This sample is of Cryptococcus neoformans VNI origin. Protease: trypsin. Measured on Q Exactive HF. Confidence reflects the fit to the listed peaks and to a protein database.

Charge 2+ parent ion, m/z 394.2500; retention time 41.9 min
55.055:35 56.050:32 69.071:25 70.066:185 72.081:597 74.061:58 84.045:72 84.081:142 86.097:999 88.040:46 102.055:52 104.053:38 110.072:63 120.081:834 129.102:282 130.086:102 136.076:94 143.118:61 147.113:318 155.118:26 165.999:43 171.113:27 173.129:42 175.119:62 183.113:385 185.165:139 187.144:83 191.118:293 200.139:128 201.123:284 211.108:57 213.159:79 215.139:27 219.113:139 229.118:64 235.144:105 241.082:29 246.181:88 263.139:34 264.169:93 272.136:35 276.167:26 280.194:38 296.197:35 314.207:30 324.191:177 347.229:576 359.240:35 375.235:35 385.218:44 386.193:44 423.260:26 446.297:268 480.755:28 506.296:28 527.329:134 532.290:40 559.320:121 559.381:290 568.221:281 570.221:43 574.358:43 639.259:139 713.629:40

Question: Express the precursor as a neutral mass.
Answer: That works out to 786.485 Da: (m/z − 1.00728) × 2.

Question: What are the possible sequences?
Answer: {"EVLVTVK": "confident, 98%"}

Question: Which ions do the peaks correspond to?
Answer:
72.081	immonium V
74.061	immonium T
84.045	immonium E-H2O
84.081	immonium K-NH3
86.097	immonium L/I
102.055	a1+
129.102	y1-H2O+
130.086	y1-NH3+
147.113	y1+
185.165	internal-VL-CO
201.123	a2+
211.108	b2-H2O+
213.159	internal-VL
215.139	y4-NH3++
229.118	b2+
246.181	y2+
280.194	y5++
314.207	a3+
324.191	b3-H2O+
347.229	y3+
423.260	b4-H2O+
446.297	y4+
559.381	y5+

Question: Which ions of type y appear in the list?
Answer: y1, y2, y3, y4 and y5.

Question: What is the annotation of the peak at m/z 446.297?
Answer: Peak m/z 446.297 -> y4+: the last 4 residues (VTVK), charge 1+.